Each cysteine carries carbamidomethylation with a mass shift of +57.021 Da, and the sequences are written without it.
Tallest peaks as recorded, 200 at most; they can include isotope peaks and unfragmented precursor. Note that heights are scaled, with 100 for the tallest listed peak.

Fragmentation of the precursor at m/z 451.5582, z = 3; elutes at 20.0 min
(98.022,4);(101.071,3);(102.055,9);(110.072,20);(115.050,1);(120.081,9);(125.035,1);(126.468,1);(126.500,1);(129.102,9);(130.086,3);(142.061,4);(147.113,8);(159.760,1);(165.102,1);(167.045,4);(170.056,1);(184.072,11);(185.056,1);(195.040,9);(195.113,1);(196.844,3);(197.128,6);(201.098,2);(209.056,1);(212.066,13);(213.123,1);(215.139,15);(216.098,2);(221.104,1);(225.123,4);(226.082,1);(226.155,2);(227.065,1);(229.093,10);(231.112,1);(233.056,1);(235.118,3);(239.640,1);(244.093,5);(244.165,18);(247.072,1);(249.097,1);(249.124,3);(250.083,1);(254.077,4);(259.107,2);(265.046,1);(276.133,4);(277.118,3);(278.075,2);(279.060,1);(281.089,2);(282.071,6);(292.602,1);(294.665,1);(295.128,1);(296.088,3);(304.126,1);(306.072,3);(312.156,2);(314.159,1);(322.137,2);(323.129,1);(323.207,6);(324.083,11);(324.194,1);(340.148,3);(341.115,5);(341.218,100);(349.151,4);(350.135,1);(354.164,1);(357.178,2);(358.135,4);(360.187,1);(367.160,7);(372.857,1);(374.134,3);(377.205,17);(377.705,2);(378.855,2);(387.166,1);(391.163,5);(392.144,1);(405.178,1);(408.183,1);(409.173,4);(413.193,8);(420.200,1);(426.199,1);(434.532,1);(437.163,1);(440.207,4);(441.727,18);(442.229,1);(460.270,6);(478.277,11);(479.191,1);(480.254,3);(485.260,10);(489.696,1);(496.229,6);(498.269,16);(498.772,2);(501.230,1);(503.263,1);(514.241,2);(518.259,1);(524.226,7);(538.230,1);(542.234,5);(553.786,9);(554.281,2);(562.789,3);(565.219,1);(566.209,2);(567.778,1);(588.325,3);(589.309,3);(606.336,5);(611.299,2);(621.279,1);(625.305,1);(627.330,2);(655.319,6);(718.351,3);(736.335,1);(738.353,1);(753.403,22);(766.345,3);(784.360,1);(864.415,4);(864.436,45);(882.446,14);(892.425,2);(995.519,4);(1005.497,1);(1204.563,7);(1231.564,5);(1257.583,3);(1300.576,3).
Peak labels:
147.113 → y1 +K
244.165 → y2 +P
341.218 → y3 +P
478.277 → y4 +H
239.640 → y4^2
606.336 → y5 +Q
753.403 → y6 +F
377.205 → y6^2
882.446 → y7 +E
441.727 → y7^2
498.269 → y8^2 +L
562.789 → y9^2 +E
229.093 → b2 +NN
358.135 → b3 +E
129.102 → y1-H2O
130.086 → y1-NH3
226.155 → y2-H2O
323.207 → y3-H2O
324.194 → y3-NH3
460.270 → y4-H2O
589.309 → y5-NH3
864.436 → y7-H2O
553.786 → y9-H2O^2
554.281 → y9-NH3^2
611.299 → y10-NH3^2
212.066 → b2-NH3
201.098 → a2
195.113 → int(PP)
216.098 → int(NE-CO)
226.082 → int(NE-H2O)
235.118 → int(HP)
244.093 → int(NE)
249.124 → int(EF-CO)
259.107 → int(EF-H2O)
276.133 → int(FQ)
277.118 → int(EF)
357.178 → int(NEL)
387.166 → int(EFQ-H2O)
405.178 → int(EFQ)
413.193 → int(FQH)
518.259 → int(LEFQ)
542.234 → int(EFQH)
101.071 → imm(Q)
102.055 → imm(E)
110.072 → imm(H)
120.081 → imm(F)
377.705 → y6^2 iso1
442.229 → y7^2 iso1
498.772 → y8^2 iso1
Proposed peptide: NNELEFQHPPK
Probability: 99%
Chemical formula: C60H89N17O19
Theoretical neutral mass: 1351.6521 Da
Precursor mass error: +0.5 ppm
Matched intensity: 64%
Bond coverage: 9 of 10
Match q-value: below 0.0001
Taxon: Sordaria macrospora
Observed mass: 1351.653 Da
Order not shown by the fragments: none

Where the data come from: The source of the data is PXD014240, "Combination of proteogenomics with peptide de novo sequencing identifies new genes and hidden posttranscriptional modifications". This one is from Sordaria macrospora. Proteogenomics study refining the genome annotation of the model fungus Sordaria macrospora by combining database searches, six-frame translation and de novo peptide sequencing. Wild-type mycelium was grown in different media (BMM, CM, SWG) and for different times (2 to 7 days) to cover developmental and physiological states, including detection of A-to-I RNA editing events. Experimental condition: strain: R19027 (wild type); genotype: wild type; genome: PRJNA391581; material: mycelium; time: 7 days; medium: BMM liquid medium; method: trypsin digestion, pH 8. Cleaved with trypsin.